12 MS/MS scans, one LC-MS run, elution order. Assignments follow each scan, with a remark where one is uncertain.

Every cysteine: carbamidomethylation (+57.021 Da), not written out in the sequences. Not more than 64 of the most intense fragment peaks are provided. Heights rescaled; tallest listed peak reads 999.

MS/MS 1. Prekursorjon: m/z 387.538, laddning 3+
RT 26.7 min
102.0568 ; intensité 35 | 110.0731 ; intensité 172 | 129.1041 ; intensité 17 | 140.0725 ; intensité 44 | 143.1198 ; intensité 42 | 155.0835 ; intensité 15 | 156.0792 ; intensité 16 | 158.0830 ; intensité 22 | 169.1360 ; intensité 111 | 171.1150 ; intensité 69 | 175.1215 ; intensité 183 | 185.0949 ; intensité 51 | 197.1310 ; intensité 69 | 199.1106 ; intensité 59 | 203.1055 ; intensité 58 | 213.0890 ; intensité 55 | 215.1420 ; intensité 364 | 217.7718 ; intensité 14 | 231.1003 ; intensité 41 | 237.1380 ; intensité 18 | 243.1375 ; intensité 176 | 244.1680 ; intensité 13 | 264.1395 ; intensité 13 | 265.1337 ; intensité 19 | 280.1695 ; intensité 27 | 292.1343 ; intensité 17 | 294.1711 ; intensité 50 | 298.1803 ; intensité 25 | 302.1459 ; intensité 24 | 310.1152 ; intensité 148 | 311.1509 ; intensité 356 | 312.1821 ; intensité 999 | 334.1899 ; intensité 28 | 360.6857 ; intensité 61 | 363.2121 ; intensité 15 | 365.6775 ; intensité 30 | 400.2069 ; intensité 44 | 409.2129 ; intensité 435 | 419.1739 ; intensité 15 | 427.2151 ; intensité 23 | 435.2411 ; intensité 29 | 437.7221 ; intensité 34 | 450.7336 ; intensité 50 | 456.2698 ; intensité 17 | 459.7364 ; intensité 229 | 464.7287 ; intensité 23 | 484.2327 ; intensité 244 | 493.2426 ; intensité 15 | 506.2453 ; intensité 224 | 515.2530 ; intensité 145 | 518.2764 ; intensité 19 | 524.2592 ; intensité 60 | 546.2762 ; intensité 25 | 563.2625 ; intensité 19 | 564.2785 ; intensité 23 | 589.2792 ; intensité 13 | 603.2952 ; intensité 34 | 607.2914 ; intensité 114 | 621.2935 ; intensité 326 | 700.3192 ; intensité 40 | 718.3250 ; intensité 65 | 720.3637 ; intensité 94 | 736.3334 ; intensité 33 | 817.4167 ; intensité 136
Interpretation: unidentified
Neutral mass: 1159.592 Da

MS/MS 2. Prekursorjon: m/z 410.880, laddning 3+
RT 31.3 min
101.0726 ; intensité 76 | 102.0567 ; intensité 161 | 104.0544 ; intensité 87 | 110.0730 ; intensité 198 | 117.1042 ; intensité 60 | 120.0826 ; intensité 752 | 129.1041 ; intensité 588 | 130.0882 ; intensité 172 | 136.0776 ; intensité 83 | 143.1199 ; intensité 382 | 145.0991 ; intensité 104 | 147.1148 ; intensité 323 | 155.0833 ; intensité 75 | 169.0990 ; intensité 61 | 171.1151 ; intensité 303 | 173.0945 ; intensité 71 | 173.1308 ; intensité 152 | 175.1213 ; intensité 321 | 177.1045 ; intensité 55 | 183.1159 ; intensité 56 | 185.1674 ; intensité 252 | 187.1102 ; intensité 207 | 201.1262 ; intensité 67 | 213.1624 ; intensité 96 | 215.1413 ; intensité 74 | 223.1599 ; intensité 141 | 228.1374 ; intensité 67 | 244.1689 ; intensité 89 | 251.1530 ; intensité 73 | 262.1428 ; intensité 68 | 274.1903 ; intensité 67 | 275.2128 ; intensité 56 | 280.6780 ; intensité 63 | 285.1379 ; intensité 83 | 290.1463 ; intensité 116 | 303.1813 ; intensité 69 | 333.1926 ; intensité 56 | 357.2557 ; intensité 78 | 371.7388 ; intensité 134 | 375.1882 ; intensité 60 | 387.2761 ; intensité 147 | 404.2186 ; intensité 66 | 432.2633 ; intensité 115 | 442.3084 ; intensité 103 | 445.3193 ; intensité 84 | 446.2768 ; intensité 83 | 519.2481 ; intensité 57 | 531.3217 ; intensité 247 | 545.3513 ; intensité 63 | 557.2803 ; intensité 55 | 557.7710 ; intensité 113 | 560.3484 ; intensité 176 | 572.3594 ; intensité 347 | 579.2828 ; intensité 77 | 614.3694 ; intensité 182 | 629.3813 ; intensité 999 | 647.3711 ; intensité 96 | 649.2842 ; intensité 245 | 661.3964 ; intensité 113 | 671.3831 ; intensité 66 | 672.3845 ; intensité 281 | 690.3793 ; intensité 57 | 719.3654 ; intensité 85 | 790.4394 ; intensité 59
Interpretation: VQFHTVDAADK - fairly confident
Formula: C54H83N15O18; From protein: Peptidase (CKN69_02915, A0A7Z8CZN2); Protein's organism: Carnobacterium divergens; Neutral mass: 1229.618 Da; Residues whose order the peaks leave open: V1-Q2, F3-H4, T5-V6
Peak assignments: 101.0726 = imm Q, 110.0730 = imm H, 120.0826 = imm F, 129.1041 = y1-18, 130.0882 = y1-17, 147.1148 = y1, 228.1374 = b2, 262.1428 = y2, 404.2186 = y4, 519.2481 = y5, 557.2803 = y10-18(2+), 557.7710 = y10-17(2+), 719.3654 = y7
Apparently also in the isolation window: KISIETDGLKK, 3+, precursor 411.25. Ions: 275.2128 = y2, 442.3084 = b4, 445.3193 = y4, 560.3484 = y5, 661.3964 = y6, 790.4394 = y7

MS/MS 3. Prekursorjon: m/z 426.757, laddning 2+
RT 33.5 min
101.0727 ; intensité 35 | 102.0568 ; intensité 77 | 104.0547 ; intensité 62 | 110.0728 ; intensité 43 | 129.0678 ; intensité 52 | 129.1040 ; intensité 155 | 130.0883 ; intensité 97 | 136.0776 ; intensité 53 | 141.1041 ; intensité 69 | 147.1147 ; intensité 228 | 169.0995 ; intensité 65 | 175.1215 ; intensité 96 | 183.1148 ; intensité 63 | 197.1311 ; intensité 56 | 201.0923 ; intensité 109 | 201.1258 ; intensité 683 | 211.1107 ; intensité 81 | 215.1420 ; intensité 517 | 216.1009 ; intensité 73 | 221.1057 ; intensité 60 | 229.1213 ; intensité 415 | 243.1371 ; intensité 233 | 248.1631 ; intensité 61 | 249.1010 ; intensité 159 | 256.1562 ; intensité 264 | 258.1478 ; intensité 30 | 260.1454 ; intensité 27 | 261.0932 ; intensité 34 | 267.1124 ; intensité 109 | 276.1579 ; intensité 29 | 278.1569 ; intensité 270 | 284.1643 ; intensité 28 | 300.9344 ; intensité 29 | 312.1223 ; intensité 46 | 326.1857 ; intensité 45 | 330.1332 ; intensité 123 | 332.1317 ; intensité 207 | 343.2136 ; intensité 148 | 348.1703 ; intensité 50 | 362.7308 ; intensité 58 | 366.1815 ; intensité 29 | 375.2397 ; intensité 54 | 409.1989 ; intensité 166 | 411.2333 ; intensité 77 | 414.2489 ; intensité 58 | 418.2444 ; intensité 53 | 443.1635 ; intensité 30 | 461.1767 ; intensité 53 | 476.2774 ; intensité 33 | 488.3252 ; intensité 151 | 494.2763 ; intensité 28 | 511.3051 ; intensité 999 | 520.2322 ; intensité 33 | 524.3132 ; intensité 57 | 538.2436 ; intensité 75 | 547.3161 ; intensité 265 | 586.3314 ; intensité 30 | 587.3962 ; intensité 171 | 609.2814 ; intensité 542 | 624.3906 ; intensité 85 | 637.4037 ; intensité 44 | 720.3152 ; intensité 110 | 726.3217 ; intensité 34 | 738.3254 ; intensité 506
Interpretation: EVIPAPAR - fairly confident
Formula: C38H65N11O11; Neutral mass: 851.499 Da; Residues whose order the peaks leave open: E1-V2, P6-A7
Peak assignments: 102.0568 = a1, 175.1215 = y1, 201.1258 = a2, 211.1107 = b2-18, 229.1213 = b2, 256.1562 = y5(2+), 326.1857 = y3-17, 343.2136 = y3, 414.2489 = y4, 418.2444 = prec-17(2+), 494.2763 = y5-17, 511.3051 = y5, 624.3906 = y6
Apparently also in the isolation window: EHVLSLR, 2+, precursor 427.25. Ions: 267.1124 = b2, 366.1815 = b3, 375.2397 = y3, 488.3252 = y4, 587.3962 = y5

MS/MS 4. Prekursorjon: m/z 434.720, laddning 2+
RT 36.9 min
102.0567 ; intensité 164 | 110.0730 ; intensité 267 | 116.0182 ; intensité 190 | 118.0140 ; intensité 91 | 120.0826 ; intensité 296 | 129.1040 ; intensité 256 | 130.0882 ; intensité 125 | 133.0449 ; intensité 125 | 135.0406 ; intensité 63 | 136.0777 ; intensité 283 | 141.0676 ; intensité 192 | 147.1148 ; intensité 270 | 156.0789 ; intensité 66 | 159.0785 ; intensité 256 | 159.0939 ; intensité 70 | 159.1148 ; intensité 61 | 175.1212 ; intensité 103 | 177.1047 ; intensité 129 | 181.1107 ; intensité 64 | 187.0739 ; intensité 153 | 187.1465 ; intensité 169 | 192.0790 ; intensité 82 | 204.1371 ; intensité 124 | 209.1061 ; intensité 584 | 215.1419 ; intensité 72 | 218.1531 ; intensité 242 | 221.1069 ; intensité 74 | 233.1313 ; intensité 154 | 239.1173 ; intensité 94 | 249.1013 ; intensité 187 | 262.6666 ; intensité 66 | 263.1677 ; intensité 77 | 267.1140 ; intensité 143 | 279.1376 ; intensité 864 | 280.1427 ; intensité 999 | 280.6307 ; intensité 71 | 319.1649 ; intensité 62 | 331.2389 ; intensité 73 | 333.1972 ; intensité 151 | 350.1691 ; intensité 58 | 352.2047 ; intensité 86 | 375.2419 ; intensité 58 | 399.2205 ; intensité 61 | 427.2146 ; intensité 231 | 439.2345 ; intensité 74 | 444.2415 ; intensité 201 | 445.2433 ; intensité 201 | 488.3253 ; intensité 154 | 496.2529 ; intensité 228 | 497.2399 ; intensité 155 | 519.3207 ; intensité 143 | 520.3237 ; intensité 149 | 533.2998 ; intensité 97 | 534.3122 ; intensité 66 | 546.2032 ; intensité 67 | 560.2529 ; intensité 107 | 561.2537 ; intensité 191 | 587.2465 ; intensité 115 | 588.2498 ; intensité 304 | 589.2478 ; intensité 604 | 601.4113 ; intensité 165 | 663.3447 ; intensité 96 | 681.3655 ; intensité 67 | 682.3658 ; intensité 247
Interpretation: GESVYWK - tentative
Neutral mass: 867.425 Da
Peak assignments: 102.0567 = imm E, 129.1040 = y1-18, 130.0882 = y1-17, 136.0777 = imm Y, 147.1148 = y1, 159.0785 = a2, 159.0939 = imm W, 187.0739 = b2, 333.1972 = y2, 682.3658 = y5
Apparently also in the isolation window: LTHSIEVSTIAK, 3+, precursor 433.59. Ions: 215.1419 = b2, 218.1531 = y2, 331.2389 = y3, 352.2047 = b3, 439.2345 = b4, 519.3207 = y5, 681.3655 = b6

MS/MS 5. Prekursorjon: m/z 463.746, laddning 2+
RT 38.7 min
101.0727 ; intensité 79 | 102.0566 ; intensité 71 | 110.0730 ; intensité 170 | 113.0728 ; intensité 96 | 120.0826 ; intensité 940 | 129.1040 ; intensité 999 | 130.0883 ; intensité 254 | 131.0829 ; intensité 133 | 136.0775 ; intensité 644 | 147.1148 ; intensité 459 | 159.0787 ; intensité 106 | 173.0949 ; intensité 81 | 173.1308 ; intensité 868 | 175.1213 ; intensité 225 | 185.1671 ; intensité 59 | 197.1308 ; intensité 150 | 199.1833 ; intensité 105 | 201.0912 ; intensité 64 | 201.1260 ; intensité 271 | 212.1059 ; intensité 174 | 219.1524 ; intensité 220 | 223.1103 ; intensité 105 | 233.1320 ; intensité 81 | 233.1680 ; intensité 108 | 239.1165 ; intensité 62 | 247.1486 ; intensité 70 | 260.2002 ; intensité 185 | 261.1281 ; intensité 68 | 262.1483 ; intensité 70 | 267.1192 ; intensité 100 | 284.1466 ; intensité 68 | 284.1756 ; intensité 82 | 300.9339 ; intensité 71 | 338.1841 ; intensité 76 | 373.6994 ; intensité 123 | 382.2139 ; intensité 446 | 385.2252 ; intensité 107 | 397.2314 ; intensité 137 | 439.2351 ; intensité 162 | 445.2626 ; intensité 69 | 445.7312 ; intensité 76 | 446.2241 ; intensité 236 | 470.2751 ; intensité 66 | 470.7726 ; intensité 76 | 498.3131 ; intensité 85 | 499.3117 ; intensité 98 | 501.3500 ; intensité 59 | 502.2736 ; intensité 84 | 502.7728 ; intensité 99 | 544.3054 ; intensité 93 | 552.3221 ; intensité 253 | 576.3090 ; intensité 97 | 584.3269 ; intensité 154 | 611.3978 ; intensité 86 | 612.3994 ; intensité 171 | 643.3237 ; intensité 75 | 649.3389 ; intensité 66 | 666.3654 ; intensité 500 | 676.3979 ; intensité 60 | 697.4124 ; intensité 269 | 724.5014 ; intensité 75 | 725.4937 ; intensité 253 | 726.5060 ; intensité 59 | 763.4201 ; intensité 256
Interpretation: YPNLTYR - fairly confident
Formula: C43H63N11O12; From protein: Cellobiose phosphorylase (MX635_02795, A0AAW8R793); Protein's organism: Carnobacterium divergens; Neutral mass: 925.477 Da; Residues whose order the peaks leave open: none
Peak assignments: 136.0775 = imm Y, 175.1213 = y1, 233.1320 = a2, 261.1281 = b2, 338.1841 = y2, 373.6994 = y6-17(2+), 382.2139 = y6(2+), 439.2351 = y3, 552.3221 = y4, 649.3389 = y5-17, 666.3654 = y5, 763.4201 = y6

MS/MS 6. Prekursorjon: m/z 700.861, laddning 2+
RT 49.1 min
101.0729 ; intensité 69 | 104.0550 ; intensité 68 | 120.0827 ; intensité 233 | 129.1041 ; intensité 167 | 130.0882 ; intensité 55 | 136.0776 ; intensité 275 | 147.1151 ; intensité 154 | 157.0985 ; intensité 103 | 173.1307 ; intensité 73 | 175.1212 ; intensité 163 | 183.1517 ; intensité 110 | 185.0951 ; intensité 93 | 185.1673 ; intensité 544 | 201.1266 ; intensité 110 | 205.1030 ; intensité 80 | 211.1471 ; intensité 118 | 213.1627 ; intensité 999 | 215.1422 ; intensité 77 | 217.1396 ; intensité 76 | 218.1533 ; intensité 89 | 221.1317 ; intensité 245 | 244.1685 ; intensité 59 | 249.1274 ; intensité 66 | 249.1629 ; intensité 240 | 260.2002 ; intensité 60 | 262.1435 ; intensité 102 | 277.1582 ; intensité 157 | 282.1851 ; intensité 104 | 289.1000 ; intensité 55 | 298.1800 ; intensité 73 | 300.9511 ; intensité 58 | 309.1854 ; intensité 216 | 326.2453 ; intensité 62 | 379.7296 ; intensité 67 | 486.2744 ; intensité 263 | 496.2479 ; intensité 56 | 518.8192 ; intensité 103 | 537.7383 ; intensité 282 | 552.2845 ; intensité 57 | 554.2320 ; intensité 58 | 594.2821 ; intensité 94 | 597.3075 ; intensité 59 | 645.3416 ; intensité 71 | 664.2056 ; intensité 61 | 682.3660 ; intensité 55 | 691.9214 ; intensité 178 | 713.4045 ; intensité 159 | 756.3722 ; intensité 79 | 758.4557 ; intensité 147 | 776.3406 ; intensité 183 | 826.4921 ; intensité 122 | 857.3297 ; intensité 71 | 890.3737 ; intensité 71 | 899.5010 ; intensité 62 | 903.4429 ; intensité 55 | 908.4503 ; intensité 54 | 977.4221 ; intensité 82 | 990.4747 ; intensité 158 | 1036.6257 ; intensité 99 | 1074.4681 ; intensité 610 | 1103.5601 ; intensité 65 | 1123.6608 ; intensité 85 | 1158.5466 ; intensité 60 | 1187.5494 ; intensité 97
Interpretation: no reliable match
Neutral mass: 1399.707 Da

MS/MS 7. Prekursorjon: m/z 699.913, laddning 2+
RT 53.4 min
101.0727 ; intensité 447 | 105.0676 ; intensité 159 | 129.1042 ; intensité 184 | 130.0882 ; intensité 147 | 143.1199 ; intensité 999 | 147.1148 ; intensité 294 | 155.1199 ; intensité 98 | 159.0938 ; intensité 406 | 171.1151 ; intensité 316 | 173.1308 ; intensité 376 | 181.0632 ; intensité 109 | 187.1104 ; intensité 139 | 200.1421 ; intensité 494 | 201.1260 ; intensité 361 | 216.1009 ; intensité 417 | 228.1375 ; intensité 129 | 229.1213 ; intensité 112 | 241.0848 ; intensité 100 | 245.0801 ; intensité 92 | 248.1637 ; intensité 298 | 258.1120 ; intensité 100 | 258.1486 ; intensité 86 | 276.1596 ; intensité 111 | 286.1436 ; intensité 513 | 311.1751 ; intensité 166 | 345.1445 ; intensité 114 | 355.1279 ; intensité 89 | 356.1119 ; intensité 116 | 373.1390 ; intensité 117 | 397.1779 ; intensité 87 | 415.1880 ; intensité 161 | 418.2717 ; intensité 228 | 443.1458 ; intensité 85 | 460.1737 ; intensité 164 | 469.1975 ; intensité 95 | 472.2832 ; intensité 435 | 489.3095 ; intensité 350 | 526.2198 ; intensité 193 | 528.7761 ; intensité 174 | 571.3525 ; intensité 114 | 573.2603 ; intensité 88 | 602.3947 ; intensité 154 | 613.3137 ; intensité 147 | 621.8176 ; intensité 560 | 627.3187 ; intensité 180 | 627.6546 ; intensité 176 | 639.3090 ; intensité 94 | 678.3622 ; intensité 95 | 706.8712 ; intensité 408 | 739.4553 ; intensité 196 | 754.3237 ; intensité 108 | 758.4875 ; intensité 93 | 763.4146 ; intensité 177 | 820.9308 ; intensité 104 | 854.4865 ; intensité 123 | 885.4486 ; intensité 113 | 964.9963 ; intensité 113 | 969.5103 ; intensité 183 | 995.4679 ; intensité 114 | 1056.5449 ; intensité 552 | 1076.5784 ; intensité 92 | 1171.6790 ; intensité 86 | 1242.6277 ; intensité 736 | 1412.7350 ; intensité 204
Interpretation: no confident match
Neutral mass: 1397.811 Da

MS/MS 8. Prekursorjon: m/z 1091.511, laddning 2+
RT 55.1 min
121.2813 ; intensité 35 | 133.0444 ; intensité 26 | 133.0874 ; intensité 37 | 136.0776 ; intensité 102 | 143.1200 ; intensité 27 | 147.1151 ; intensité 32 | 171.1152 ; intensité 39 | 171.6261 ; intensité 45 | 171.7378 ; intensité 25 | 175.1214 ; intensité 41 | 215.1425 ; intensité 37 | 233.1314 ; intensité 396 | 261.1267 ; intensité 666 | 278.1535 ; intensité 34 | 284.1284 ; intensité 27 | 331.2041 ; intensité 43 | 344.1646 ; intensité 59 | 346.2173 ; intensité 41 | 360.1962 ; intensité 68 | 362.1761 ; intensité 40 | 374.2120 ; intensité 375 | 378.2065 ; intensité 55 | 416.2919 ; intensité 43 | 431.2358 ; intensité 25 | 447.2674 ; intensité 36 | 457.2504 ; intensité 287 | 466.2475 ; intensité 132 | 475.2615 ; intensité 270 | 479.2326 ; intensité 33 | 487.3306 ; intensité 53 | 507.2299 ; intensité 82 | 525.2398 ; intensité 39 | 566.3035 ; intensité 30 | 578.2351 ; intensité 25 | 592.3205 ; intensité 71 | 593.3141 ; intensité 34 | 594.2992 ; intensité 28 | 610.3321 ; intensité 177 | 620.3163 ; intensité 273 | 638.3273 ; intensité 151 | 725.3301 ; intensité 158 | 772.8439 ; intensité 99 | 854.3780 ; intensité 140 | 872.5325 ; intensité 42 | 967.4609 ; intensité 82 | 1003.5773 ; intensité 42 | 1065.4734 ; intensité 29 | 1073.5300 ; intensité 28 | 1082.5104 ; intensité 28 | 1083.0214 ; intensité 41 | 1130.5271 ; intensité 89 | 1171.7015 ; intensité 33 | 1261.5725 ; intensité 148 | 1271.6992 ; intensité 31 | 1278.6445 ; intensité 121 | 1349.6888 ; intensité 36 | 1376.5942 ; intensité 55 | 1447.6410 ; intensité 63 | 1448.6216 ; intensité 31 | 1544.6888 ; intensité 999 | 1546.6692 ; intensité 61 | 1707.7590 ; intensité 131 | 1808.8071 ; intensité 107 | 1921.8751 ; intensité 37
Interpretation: no peptide assigned
Neutral mass: 2181.007 Da

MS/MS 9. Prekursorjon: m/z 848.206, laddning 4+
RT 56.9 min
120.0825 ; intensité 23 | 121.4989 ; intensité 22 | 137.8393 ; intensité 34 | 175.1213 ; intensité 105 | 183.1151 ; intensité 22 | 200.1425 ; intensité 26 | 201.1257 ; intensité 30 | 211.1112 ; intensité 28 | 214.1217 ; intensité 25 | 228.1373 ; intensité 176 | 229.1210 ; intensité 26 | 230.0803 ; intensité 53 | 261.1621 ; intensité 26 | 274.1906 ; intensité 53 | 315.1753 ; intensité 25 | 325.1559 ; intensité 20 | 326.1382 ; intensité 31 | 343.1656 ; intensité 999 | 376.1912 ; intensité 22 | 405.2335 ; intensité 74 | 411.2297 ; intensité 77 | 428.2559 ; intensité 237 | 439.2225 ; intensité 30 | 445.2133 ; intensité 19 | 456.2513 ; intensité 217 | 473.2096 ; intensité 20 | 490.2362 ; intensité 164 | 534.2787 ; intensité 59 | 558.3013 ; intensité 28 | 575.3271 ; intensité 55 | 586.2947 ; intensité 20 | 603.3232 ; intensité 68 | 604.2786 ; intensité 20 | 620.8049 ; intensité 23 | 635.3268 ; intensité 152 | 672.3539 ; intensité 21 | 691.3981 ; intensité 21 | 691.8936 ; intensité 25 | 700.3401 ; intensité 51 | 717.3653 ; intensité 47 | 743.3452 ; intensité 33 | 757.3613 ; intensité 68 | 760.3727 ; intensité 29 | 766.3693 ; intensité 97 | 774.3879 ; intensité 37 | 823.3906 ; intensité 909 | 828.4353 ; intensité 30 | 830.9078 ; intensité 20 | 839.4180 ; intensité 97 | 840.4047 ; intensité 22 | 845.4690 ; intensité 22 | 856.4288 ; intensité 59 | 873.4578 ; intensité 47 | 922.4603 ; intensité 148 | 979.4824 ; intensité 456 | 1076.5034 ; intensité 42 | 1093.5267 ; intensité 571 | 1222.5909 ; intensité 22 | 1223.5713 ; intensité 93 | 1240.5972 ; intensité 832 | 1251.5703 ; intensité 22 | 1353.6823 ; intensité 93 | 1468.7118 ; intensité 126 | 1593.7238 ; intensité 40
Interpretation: no confident match
Neutral mass: 3388.795 Da

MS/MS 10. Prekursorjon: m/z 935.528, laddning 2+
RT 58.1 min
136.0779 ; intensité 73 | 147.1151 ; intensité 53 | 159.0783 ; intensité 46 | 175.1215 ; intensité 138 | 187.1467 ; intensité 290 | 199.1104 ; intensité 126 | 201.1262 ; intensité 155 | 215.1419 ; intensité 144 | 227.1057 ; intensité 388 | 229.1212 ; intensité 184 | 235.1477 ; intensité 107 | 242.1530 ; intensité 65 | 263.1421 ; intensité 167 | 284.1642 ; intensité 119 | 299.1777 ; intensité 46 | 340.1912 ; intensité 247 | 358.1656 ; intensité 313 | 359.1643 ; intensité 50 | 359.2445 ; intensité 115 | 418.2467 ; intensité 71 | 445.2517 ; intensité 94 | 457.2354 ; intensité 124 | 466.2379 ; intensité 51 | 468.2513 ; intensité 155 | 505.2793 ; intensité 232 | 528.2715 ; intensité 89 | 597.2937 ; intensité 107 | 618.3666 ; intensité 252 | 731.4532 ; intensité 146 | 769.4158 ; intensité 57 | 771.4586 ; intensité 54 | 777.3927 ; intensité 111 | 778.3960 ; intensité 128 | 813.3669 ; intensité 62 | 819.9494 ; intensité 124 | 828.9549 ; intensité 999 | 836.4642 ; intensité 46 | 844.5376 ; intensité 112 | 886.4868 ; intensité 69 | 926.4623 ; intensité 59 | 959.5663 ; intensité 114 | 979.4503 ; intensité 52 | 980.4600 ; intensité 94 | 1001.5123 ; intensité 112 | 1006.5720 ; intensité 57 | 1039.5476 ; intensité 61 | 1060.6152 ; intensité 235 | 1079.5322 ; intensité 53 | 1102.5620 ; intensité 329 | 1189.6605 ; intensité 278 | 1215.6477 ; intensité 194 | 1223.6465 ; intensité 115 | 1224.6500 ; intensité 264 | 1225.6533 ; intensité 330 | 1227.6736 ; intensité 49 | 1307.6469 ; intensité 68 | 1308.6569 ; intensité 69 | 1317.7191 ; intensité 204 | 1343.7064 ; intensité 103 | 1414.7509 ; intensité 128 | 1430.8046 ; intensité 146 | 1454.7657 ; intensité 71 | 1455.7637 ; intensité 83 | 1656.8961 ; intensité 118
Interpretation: no reliable match
Neutral mass: 1869.041 Da

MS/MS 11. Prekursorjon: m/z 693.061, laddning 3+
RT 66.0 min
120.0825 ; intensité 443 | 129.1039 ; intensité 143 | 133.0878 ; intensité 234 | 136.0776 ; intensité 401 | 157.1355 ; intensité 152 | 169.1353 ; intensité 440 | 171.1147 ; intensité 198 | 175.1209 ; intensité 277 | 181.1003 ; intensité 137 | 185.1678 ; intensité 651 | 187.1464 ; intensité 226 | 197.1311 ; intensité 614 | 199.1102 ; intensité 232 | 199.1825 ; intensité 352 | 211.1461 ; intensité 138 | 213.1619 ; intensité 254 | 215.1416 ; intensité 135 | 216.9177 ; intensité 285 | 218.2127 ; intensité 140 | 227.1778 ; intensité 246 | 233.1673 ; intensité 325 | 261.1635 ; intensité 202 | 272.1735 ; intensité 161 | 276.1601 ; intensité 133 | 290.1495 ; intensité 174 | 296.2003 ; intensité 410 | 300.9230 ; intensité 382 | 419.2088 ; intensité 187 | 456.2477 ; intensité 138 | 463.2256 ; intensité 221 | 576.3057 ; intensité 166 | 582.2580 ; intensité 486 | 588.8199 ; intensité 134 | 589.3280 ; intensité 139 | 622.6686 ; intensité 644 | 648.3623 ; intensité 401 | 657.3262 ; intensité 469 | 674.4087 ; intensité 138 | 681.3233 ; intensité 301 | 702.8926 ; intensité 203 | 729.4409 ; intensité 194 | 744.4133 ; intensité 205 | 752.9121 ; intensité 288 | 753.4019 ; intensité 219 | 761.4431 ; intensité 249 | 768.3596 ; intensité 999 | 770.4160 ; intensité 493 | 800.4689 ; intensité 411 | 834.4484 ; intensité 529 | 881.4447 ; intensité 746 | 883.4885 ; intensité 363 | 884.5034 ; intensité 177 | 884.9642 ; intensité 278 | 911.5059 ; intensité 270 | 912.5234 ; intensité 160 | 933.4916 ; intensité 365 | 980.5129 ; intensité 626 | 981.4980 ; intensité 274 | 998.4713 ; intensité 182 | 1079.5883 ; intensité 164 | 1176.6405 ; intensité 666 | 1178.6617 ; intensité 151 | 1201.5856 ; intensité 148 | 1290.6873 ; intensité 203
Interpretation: unknown
Neutral mass: 2076.161 Da

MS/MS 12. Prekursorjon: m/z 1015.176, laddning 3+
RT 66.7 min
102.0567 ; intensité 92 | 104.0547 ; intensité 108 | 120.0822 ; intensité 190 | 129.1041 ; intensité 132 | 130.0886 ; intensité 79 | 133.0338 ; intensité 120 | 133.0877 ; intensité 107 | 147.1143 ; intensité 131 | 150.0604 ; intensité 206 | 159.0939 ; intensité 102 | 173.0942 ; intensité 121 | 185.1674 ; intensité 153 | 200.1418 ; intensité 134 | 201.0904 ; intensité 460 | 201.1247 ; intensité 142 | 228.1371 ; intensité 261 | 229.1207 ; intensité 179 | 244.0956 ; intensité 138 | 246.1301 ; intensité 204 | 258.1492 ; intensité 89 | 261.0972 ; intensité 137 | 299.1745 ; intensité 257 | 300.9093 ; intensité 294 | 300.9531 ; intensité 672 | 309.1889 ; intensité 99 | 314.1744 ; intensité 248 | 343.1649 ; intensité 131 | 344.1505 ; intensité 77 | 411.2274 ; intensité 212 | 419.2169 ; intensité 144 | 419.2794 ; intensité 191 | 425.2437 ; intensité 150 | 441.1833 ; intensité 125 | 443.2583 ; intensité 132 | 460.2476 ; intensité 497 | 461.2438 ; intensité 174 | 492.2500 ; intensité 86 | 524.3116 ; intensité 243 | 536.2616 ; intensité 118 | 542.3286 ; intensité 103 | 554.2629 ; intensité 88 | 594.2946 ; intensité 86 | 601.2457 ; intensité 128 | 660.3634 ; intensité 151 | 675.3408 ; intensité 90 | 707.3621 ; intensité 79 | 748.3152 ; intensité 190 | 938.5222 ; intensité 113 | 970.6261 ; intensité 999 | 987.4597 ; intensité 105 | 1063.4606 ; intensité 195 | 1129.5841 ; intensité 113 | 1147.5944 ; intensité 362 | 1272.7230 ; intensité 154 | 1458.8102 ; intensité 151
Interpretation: no reliable match
Neutral mass: 3042.506 Da

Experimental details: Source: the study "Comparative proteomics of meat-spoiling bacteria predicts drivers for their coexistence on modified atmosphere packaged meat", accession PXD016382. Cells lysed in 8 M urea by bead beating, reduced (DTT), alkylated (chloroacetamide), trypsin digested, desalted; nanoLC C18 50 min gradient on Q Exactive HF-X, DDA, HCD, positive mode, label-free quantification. Sample details: material: bacterial cells; medium: meat simulation medium; time: exponential growth phase. Digestion was done with trypsin. The peptide ions were fragmented by HCD; the mass spectrometer was Q Exactive HF-X.